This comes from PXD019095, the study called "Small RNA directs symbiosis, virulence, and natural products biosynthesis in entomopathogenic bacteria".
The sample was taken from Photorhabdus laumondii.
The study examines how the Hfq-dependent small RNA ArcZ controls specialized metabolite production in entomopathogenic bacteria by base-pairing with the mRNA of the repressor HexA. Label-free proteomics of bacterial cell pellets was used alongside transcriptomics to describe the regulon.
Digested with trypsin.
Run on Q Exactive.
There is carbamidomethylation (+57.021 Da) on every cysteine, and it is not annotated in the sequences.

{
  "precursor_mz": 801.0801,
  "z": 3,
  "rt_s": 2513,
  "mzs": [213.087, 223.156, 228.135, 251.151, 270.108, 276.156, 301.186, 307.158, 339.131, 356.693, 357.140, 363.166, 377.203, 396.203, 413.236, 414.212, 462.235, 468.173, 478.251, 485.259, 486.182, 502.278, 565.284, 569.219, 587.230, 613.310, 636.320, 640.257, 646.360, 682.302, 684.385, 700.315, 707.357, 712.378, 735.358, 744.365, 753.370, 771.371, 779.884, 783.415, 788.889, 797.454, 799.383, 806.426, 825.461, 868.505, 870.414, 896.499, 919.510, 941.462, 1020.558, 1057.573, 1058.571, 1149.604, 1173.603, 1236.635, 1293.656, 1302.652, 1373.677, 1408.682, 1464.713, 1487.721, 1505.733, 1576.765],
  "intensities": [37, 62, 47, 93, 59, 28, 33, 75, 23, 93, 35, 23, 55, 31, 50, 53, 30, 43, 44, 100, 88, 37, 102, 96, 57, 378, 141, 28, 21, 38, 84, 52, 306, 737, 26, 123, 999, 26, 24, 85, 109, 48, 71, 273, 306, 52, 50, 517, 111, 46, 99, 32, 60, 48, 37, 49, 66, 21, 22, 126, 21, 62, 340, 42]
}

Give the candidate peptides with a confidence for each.
HIYAQVIAPN(deam)GSETLVAASTTEK (prob. 99%)

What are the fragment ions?
internal PN(deam) = 213.087, a2+ = 223.156, internal QV = 228.135, b2+ = 251.151, internal PN(deam)G = 270.108, y2+ = 276.156, b5++ = 307.158, b6++ = 356.693, internal PN(deam)GS = 357.140, internal YAQ = 363.166, y3+ = 377.203, b3-H2O+ = 396.203, b7++ = 413.236, b3+ = 414.212, internal YAQV = 462.235, y4+ = 478.251, internal PN(deam)GSE = 486.182, y5+ = 565.284, internal PN(deam)GSET = 587.230, b5+ = 613.310, y6+ = 636.320, a6+ = 684.385, y7+ = 707.357, b6+ = 712.378, y15-H2O++ = 744.365, y15++ = 753.370, y16-H2O++ = 779.884, y16++ = 788.889, y8+ = 806.426, b7+ = 825.461, a8+ = 868.505, b8+ = 896.499, y9+ = 919.510, y10+ = 1020.558, y11+ = 1149.604, y12+ = 1236.635, y13+ = 1293.656, y14+ = 1408.682, b14-H2O+ = 1464.713, y15-H2O+ = 1487.721, y15+ = 1505.733, y16+ = 1576.765